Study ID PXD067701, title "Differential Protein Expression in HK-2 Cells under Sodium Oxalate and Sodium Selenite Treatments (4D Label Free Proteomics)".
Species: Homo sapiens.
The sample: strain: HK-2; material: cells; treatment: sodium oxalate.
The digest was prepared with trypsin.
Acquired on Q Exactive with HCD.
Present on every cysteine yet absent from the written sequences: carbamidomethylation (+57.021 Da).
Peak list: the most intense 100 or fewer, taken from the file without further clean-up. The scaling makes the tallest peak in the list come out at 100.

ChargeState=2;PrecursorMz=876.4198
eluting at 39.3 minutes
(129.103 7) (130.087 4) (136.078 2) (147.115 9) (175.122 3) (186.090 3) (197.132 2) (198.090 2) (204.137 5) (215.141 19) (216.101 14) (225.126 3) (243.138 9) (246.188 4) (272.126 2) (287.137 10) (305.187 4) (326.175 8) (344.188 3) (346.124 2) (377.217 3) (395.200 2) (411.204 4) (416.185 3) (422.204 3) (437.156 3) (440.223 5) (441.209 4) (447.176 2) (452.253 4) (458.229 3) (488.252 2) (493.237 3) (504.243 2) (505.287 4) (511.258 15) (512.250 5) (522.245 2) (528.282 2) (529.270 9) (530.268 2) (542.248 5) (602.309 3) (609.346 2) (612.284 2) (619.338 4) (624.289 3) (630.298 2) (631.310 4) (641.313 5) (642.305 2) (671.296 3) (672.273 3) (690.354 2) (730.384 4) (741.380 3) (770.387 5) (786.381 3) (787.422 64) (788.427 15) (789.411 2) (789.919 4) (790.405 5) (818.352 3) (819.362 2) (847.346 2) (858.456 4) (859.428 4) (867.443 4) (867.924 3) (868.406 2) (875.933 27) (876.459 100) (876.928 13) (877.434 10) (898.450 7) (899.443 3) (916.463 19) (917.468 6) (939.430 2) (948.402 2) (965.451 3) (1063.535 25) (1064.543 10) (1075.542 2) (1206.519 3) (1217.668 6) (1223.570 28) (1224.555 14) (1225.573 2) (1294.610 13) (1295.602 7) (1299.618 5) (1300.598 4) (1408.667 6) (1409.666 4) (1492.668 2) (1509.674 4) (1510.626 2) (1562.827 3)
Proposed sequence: EITNACFEPANQMVK (confidence 99%)
Precursor error: +13.2 ppm; Matched intensity: 57%; Cleavages seen: 13 of 14; Measured neutral mass: 1750.825 Da; Cleavage: one end was not made by the enzyme; Order not shown by the fragments: E1-I2
Matched peaks:
129.10 y(1)-H2O
130.09 y(1)-NH3
147.12 y(1)
186.09 int. NA
198.09 int. TN-H2O
215.14 a(2)
216.10 int. TN
225.13 b(2)-H2O
243.14 b(2)
246.19 y(2)
287.14 int. TNA
326.18 b(3)-H2O
344.19 b(3)
346.12 int. NAC
377.22 y(3)
411.20 int. PANQ
437.16 int. CFE
440.22 b(4)-H2O
441.21 b(4)-NH3
458.23 b(4)
488.25 y(4)-NH3
505.29 y(4)
511.26 b(5)-H2O
512.25 b(5)-NH3
529.27 b(5)
542.25 int. PANQM
602.31 y(5)-NH3
612.28 y(10)++
619.34 y(5)
641.31 int. PANQMV
671.30 b(6)-H2O
672.27 b(6)-NH3
690.35 y(6)
770.39 y(7)-NH3
787.42 y(7)
788.43 y(7) isotope
818.35 b(7)-H2O
819.36 b(7)-H2O isotope
898.45 y(8)-H2O
916.46 y(8)
917.47 y(8) isotope
948.40 b(8)-NH3
1063.54 y(9)
1064.54 y(9) isotope
1206.52 y(10)-NH3
1223.57 y(10)
1294.61 y(11)
1408.67 y(12)
1409.67 y(12) isotope
1492.67 y(13)-NH3
1509.67 y(13)